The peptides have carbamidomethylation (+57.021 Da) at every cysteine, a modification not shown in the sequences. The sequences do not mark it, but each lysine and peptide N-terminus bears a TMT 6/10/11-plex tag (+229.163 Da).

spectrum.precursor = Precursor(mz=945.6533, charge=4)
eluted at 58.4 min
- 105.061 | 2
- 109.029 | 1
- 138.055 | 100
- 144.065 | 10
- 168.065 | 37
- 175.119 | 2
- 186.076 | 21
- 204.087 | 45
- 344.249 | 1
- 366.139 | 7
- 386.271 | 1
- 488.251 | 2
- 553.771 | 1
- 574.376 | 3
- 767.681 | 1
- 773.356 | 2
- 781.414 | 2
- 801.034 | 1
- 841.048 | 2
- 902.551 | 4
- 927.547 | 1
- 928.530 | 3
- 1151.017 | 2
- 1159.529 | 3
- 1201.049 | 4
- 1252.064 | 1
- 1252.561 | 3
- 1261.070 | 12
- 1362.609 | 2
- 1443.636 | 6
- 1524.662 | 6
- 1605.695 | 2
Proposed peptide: RHEEGHMLN[+1460.5288]CTCFGQGR as its M+1 isotope
Estimated probability: 90%
PTMs: an N-glycan of composition HexNAc4Hex4 on N9
Formula: C147[13C]4H241N36[15N]O69S3
Intensity explained: 90%
Protein's organism: Mus musculus
Measured neutral mass: 3778.584 Da (M+1 peak)
Order not fixed by the main ion series: H2-E4, G5-H6, L8-G16
Annotated peaks:
- y1, 175.119
- b1, 386.271
- b4, 781.414
- b6^2+, 488.251
- b7^2+, 553.771
- ox HexNAc fragment, 138.055
- ox HexNAc fragment, 144.065
- ox HexNAc-2H2O, 168.065
- ox HexNAc-H2O, 186.076
- ox HexNAc, 204.087
- ox HexHexNAc, 366.139
- Y0^3+, 773.356
- Y1^3+, 841.048
- Y0^2+, 1159.529
- Y1^2+, 1261.070
- Y2^2+, 1362.609
- Y3^2+, 1443.636
- Y4^2+, 1524.662
- Y5^2+, 1605.695

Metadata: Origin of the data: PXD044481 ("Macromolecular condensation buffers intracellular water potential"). This sample is of Mus musculus origin. Conditions of this sample: material: primary lung fibroblasts; tmt channels: control, hypoosmotic, hyperosmotic, low temperature, high temperature (duplicates) mixed in one run. Protease: trypsin. The instrument was Q Exactive, and the fragmentation method was HCD.